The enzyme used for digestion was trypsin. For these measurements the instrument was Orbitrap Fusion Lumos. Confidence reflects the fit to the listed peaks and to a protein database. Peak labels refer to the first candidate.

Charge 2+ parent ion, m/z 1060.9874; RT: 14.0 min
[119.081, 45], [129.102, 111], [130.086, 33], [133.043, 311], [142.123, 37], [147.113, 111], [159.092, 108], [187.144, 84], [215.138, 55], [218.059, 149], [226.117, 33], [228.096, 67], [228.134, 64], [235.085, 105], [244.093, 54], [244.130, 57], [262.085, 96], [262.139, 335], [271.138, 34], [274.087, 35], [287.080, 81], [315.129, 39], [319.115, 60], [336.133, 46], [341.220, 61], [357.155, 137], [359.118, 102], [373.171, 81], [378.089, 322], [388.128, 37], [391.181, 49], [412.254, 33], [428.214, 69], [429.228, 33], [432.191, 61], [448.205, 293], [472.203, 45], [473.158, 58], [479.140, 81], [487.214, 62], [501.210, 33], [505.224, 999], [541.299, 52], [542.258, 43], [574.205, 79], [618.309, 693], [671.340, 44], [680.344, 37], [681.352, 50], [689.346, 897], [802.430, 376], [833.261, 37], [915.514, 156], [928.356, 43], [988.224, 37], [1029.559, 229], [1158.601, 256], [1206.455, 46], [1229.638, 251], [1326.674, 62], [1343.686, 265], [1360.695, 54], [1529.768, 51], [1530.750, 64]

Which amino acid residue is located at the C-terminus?
Lysine, symbol K.

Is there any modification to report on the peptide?
Yes, the peptide carries carbamidomethylation on C3 and carbamidomethylation on C5.

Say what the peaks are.
y1 +K 147.113, y2 +D 262.139, y3 +E 391.181, y4 +G 448.205, y5 +G 505.224, y6 +L 618.309, y7 +A 689.346, y8 +L 802.430, y9 +L 915.514, y10 +N 1029.559, y11 +E 1158.601, y12 +A 1229.638, y13 +N 1343.686, y14 +W 1529.768, b2 +IT 215.138, b4 +C(cam)G 432.191, b10 1206.455, y1-18 129.102, y1-17 130.086, y2-18 244.130, y3-18 373.171, y5-18 487.214, y7-18 671.340, b3-18 357.155, b5-18 574.205, a2 187.144, int(C(cam)G) 218.059, int(NL) 228.134, int(EN) 244.093, int(TC(cam)) 262.085, int(NAE) 315.129, int(NLL) 341.220, int(GGED) 359.118, int(C(cam)GC(cam)) 378.089, int(NLLA) 412.254, int(AENL) 428.214, int(TC(cam)GC(cam)) 479.140, int(WNAE) 501.210, immonium C(cam) 133.043, immonium W 159.092

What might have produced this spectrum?
1) ITC(cam)GC(cam)WNAENLLALGGEDK	0.99

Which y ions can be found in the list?
y1, y2, y3, y4, y5, y6, y7, y8, y9, y10, y11, y12, y13 and y14.

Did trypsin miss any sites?
None present.

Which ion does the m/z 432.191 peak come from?
The peak at m/z 432.191 is b4: the first 4 residues (ITCG), charge 1+.

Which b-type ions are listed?
b2, b4 and b10.